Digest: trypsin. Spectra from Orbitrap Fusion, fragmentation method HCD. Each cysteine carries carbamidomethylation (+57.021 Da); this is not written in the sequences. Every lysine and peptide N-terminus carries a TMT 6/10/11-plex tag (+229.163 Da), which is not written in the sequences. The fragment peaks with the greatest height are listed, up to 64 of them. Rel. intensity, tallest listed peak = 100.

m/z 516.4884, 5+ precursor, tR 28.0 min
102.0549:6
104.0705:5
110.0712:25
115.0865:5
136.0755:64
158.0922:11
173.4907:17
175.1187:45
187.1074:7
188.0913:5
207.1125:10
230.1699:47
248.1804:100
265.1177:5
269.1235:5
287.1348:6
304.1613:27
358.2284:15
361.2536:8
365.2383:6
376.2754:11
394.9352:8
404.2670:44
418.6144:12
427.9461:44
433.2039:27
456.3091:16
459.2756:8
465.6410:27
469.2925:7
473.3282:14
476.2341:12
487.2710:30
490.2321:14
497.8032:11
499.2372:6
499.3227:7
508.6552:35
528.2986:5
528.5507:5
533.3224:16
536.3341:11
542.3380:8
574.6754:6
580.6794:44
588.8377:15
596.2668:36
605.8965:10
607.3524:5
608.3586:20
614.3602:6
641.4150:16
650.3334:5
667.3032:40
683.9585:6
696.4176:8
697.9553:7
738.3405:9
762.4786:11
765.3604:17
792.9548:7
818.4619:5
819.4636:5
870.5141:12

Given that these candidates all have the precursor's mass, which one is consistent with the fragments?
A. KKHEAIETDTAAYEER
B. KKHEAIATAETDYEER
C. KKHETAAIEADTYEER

KKHEAIETDTAAYEER, option A. b and y ions that find a matching peak: 19 for A, 11 for B and 7 for C.

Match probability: 99%
Identified fragments:
102.0549,immonium E
110.0712,immonium H
136.0755,immonium Y
158.0922,y1-NH3
175.1187,y1
230.1699,cleaved tag
287.1348,y2-NH3
304.1613,y2
361.2536,b3(3+)
404.2670,b4(3+)
427.9461,b5(3+)
433.2039,y3
465.6410,b6(3+)
508.6552,b7(3+)
542.3380,b8(3+)
580.6794,b9(3+)
596.2668,y4
605.8965,b4(2+)
614.3602,b10(3+)
641.4150,b5(2+)
667.3032,y5
697.9553,b6(2+)
738.3405,y6
762.4786,b7(2+)
870.5141,b9(2+)